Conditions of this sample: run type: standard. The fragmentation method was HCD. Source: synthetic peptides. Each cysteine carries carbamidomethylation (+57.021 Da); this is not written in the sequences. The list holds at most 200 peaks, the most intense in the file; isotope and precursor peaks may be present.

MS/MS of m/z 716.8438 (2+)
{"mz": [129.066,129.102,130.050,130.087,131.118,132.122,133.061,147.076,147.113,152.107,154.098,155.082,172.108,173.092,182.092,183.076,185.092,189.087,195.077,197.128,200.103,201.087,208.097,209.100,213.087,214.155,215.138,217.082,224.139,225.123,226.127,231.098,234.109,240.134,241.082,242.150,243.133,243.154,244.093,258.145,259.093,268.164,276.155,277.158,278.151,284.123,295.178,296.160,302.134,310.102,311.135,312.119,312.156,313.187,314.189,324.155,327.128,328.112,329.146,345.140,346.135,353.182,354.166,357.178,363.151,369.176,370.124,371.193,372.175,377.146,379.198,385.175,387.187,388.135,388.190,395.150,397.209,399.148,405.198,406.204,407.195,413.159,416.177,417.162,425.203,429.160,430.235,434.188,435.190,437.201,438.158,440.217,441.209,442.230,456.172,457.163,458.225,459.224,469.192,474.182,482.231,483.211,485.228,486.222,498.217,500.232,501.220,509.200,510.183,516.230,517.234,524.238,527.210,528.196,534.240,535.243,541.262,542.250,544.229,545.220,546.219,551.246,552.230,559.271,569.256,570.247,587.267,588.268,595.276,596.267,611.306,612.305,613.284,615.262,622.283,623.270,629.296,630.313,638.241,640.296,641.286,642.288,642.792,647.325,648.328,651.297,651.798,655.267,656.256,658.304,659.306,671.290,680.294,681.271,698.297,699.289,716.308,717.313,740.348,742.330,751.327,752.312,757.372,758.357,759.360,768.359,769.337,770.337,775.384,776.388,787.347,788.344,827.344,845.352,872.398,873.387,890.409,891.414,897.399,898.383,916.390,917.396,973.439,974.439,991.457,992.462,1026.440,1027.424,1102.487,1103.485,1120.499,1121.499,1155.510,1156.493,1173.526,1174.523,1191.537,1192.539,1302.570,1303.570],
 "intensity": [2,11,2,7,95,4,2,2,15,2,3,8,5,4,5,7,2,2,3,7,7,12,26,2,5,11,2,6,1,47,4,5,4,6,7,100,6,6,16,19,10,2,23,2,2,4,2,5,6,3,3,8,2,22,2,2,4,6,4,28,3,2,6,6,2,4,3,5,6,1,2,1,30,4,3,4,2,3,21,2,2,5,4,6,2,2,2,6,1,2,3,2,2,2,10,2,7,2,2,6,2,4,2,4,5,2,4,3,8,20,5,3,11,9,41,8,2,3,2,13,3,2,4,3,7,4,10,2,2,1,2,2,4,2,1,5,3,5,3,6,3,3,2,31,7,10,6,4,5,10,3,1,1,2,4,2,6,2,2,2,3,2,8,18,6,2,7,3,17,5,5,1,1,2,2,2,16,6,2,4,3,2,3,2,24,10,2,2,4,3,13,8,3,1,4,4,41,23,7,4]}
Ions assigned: b2 = 242.15, b2-NH3 = 225.12, y4 = 534.24, y10 = 1191.54, y5 = 647.33, y3-H2O = 387.19, internal TDQ = 345.14, y8 = 991.46, y10 isotope = 1192.54, y2 = 276.16, b3 = 313.19, y3 = 405.20, y4-H2O = 516.23, y2-H2O = 258.15, y6-NH3 = 758.36, y6 = 775.38, internal DQ = 244.09, y7 = 890.41, y1 = 147.11, y9 = 1120.50, internal AE = 201.09, y1-H2O = 129.10, a2 = 214.16, b6 = 658.30, y10-H2O(2+) = 587.27, internal EE = 259.09, y11-H2O(2+) = 651.30, y8 isotope = 992.46, y9 isotope = 1121.50, y4 isotope = 535.24, y6-H2O = 757.37, internal AE-H2O = 183.08, internal EE-H2O = 241.08, internal QA = 200.10, internal TDQL = 458.23, y1-NH3 = 130.09, b7-NH3 = 769.34, y5 isotope = 648.33, y11-NH3 = 1302.57, internal LE = 243.13, b6-H2O = 640.30, internal DQL = 357.18, y6-NH3 isotope = 759.36, internal AETD = 417.16, internal AET = 302.13, internal LEE-H2O = 354.17, internal TD = 217.08, internal ETDQ = 474.18, internal LEE = 372.18, b2 isotope = 243.15, y11-H2O(2+) isotope = 651.80, y7 isotope = 891.41, internal ET = 231.10, internal ET-H2O = 213.09, internal QLE = 371.19, y6 isotope = 776.39, internal QA-CO = 172.11, y4-H2O isotope = 517.23, b3-NH3 = 296.16, a6 = 630.31, internal AE-CO = 173.09, internal DQLE = 486.22, internal TDQ-H2O = 327.13, y10-H2O = 1173.53, internal EEE = 388.14, internal QAE = 329.15, y9-H2O = 1102.49, internal LEEE = 501.22, y11-NH3 isotope = 1303.57, internal AET-H2O = 284.12, y10-H2O isotope = 1174.52, b2-NH3 isotope = 226.13, y3-H2O isotope = 388.19, internal QAE-H2O = 311.14, y8-H2O = 973.44, b7-NH3 isotope = 770.34, internal EEE-H2O = 370.12, y9-H2O isotope = 1103.49, b6 isotope = 659.31, b7-H2O = 768.36, y3 isotope = 406.20, internal LE-CO = 215.14, b4 = 442.23, b4-NH3 = 425.20, internal QLE-H2O = 353.18, b3-H2O = 295.18, y7-NH3 = 873.39, b3 isotope = 314.19, y7-H2O = 872.40, y8-H2O isotope = 974.44, y2 isotope = 277.16, internal TDQL isotope = 459.22, internal QLEE = 500.23, internal TD-CO = 189.09, y10(2+) = 596.27, b2-H2O = 224.14
Candidate: LQAETDQLEEEK (99%)
Modifications: none | Molecular formula: C59H97N15O26 | Error: +0.1 ppm | Bond coverage: 10 of 11 | Observed mass: 1431.673 Da